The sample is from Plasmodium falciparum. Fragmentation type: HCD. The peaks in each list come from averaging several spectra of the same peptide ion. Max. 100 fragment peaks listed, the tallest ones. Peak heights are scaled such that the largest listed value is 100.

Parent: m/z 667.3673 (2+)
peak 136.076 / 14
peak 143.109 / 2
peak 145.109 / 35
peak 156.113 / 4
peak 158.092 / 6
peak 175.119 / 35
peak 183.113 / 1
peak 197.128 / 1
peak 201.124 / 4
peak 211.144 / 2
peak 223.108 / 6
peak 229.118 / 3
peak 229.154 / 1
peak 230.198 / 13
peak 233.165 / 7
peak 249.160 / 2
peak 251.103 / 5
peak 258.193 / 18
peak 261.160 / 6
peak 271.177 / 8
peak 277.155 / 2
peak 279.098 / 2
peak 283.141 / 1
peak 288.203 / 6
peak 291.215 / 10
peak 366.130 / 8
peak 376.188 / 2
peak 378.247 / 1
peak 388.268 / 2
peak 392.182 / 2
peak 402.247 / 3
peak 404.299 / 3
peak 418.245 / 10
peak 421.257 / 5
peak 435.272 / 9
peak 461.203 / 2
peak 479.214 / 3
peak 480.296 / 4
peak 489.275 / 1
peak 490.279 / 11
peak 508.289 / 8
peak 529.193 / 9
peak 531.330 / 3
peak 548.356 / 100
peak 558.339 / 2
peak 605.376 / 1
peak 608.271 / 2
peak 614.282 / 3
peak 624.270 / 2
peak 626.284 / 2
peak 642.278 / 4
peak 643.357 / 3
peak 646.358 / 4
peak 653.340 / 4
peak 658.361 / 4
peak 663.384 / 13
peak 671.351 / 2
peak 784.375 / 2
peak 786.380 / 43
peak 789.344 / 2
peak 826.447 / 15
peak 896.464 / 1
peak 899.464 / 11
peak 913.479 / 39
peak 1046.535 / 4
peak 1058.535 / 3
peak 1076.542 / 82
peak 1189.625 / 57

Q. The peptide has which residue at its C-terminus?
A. Arginine (R).

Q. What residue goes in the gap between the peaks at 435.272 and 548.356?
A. The match is leucine or isoleucine (L/I): gap 113.084, residue mass 113.084.

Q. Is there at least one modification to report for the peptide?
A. Yes. On the peptide: an iTRAQ 4-plex tag on the N-terminus.

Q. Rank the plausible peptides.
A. [iTRAQ4plex]-IYSYDIFIR
Confidence: almost certain
Competing matches: -

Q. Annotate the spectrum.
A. 136.08 Imm-Y | 145.11 intact tag | 158.09 y1-NH3 | 175.12 y1 | 201.12 int DI-CO | 223.11 int YS-CO | 229.12 int DI | 230.20 a1 | 233.17 int IF-CO | 251.10 int YS | 258.19 b1 | 261.16 int IF | 271.18 y2-NH3 | 279.10 int YD | 288.20 y2 | 366.13 int SYD | 376.19 int DIF | 392.18 int YDI | 418.25 y3-NH3 | 421.26 b2 | 435.27 y3 | 479.21 int SYDI | 480.30 a3 | 489.28 int DIFI | 490.28 b3-H2O | 508.29 b3 | 529.19 int YSYD | 531.33 y4-NH3 | 548.36 y4 | 643.36 a4 | 646.36 y5-NH3 | 653.34 b4-H2O | 658.36 p-H2O^2 | 663.38 y5 | 671.35 b4 | 786.38 b5 | 826.45 y6 | 899.46 b6 | 913.48 y7 | 1046.54 b7 | 1058.54 y8-H2O | 1076.54 y8

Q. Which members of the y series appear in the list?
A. y1, y2, y3, y4, y5, y6, y7 and y8.

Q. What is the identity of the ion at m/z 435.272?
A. The signal at m/z 435.272 is annotated y3: the last 3 residues (FIR), charge 1+.